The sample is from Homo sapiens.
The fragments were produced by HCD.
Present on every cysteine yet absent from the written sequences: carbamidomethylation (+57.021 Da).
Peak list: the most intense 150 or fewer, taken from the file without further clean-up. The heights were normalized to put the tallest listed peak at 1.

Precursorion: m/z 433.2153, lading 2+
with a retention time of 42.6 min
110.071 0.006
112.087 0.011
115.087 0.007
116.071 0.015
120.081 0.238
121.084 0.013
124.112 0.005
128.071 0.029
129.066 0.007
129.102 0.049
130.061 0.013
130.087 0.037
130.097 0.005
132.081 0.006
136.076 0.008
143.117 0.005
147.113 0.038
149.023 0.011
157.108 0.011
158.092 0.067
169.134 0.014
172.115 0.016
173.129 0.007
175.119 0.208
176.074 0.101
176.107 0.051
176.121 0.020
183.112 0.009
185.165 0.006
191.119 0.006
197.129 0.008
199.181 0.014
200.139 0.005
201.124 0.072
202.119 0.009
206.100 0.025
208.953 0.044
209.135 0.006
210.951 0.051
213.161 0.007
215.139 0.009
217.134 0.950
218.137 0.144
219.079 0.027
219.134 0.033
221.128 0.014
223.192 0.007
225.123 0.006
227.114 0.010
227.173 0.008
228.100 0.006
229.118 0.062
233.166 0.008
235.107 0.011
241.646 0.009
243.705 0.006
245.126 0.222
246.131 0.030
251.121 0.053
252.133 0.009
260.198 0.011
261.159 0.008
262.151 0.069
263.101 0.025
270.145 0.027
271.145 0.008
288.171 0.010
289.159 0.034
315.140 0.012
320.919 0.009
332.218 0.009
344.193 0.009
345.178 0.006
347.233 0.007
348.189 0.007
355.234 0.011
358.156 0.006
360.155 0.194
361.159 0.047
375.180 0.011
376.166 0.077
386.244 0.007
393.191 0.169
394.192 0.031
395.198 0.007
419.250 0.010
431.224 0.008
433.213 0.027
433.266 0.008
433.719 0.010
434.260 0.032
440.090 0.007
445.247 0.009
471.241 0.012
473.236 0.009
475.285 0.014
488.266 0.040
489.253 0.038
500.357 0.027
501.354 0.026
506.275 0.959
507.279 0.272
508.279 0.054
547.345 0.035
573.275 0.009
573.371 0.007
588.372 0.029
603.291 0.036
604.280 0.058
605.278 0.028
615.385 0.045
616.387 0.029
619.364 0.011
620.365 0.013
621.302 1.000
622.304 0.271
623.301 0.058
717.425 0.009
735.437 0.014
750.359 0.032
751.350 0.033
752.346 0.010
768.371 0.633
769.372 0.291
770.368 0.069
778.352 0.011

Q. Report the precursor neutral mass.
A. First m/z − 1.00728, then × 2: 864.416 Da.

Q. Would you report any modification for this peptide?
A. No modifications to list.

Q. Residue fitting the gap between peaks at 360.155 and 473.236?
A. A residue mass of 113.084, that of leucine or isoleucine (L/I), matches the observed gap of 113.081.

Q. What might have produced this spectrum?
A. PFDLMSR 99%

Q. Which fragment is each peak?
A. 621.302: y5, 506.275: y4, 217.134: a2, 768.371: y6, 769.372: y6 M+1, 507.279: y4 M+1, 622.304: y5 M+1, 120.081: Imm-F, 245.126: b2, 175.119: y1, 360.155: b3, 393.191: y3, 218.137: a2 M+1, 376.166: y3-17, 201.124: DL-28 internal, 262.151: y2, 770.368: y6 M+2, 158.092: y1-17, 229.118: DL internal, 604.280: b5, 508.279: y4 M+2, 361.159: b3 M+1, 488.266: y4-18, 489.253: y4-17, 603.291: y5-18, 751.350: y6-17, 750.359: y6-18, 394.192: y3 M+1, 246.131: b2 M+1, 605.278: b5 M+1, 219.079: MS internal, 433.213: precursor(2+), 263.101: FD internal, 176.121: y1 M+1, 121.084: Imm-F M+1, 235.107: FD-28 internal, 375.180: y3-18, 112.087: Imm-R-17, 157.108: y1-18, 473.236: b4, 445.247: a4, 395.198: y3 M+2

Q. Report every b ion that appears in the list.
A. b2, b3, b4 and b5.

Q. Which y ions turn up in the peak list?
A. y1, y2, y3, y4, y5 and y6.

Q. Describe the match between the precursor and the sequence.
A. Against the calculated m/z of 433.2155, the error is -0.4 ppm.